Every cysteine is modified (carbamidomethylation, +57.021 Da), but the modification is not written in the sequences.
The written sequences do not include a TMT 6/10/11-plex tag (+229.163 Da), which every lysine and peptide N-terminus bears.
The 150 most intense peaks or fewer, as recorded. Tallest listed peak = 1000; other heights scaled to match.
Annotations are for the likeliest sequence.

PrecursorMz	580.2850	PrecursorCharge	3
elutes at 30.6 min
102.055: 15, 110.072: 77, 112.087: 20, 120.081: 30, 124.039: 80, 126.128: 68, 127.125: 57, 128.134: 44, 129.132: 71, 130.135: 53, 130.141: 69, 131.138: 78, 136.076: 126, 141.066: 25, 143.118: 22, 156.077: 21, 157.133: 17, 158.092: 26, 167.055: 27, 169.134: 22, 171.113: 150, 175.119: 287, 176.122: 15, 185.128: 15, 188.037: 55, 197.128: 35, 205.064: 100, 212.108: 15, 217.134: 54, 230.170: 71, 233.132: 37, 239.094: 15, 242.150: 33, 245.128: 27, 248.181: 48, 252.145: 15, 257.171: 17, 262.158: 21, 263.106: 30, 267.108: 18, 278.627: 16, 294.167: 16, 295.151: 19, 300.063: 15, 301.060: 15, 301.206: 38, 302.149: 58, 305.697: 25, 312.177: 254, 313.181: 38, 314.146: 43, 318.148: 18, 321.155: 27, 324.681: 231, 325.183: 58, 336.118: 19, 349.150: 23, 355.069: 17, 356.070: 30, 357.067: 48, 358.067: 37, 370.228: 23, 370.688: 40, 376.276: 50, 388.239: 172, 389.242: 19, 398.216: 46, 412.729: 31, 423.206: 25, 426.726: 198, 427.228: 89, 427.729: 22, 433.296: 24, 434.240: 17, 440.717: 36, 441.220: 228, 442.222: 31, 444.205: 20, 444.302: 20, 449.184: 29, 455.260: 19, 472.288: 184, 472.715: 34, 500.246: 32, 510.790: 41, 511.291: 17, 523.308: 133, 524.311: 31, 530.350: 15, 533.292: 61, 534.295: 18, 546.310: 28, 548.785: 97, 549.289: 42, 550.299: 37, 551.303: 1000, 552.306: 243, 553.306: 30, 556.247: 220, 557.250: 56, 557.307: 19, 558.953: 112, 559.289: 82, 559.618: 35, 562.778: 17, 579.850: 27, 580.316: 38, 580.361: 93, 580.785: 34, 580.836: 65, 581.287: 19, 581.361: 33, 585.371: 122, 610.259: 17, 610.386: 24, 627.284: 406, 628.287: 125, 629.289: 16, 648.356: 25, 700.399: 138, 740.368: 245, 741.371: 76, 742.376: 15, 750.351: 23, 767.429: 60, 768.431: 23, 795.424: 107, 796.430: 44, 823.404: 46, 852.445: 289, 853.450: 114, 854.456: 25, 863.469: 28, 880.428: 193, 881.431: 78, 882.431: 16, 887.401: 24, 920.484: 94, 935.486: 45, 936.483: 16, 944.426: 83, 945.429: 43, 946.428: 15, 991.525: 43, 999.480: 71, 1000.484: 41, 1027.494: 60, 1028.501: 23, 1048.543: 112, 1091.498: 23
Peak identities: 175.119: y1 +R, 312.177: y2 +H, 441.220: y3 +E, 556.247: y4 +D, 278.627: y4++, 627.284: y5 +A, 314.146: y5++, 740.368: y6 +L, 370.688: y6++, 887.401: y7 +M(ox), 444.205: y7++, 944.426: y8 +G, 472.715: y8++, 1091.498: y9 +F, 301.206: b1 +A, 388.239: b2 +S, 551.303: b3 +Y, 648.356: b4 +P, 795.424: b5 +F, 852.445: b6 +G, 999.480: b7 +M(ox), 158.092: y1-NH3, 294.167: y2-H2O, 295.151: y2-NH3, 423.206: y3-H2O, 212.108: y3-H2O++, 610.259: y5-NH3, 823.404: y7-CH4SO, 880.428: y8-CH4SO, 440.717: y8-CH4SO++, 1027.494: y9-CH4SO, 370.228: b2-H2O, 533.292: b3-H2O, 935.486: b7-CH4SO, 523.308: a3, 767.429: a5, 558.953: precursor-CH4SO+++, 157.133: int. LA-CO, 185.128: int. LA, 205.064: int. GM(ox), 217.134: int. PF-CO, 245.128: int. PF, 267.108: int. EH, 302.149: int. PFG, 318.148: int. GM(ox)L, 449.184: int. PFGM(ox), 102.055: E immonium, 110.072: H immonium, 112.087: R-NH3 immonium, 120.081: F immonium, 136.076: Y immonium, 230.170: whole tag, 126.128: reporter ion, 127.125: reporter ion, 128.134: reporter ion, 129.132: reporter ion, 130.135: reporter ion, 130.141: reporter ion, 131.138: reporter ion, 176.122: y1 isotope, 313.181: y2 isotope, 389.242: b2 isotope, 442.222: y3 isotope, 524.311: a3 isotope, 534.295: b3-H2O isotope, 552.306: b3 isotope, 553.306: b3 2nd isotope, 557.250: y4 isotope, 559.289: precursor-CH4SO+++ isotope, 628.287: y5 isotope, 629.289: y5 2nd isotope, 741.371: y6 isotope, 742.376: y6 2nd isotope, 768.431: a5 isotope, 796.430: b5 isotope, 853.450: b6 isotope, 854.456: b6 2nd isotope, 881.431: y8-CH4SO isotope, 882.431: y8-CH4SO 2nd isotope, 936.483: b7-CH4SO isotope, 945.429: y8 isotope, 946.428: y8 2nd isotope, 1000.484: b7 isotope, 1028.501: y9-CH4SO isotope
Best hit: ASYPFGM(ox)LADEHR (0.99)
Modified residues: oxidation on M7; Theoretical neutral mass: 1737.8347 Da; Matched intensity: 68%; Bonds covered: 12 of 12; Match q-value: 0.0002; Precursor neutral mass: 1737.833 Da; Residues whose order the peaks leave open: none

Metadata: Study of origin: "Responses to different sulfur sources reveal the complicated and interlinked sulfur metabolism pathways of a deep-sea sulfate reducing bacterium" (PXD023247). The sample was prepared from Oceanidesulfovibrio marinus. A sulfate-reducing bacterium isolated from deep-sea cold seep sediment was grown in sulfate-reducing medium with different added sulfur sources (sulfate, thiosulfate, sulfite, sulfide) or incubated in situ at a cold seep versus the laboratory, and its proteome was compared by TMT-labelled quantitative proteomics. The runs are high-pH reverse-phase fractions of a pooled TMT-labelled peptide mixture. Conditions of this sample: run type: fraction series; strain: CS1; material: cells. The digestion used trypsin. Instrument = Q Exactive Plus; fragmentation = HCD.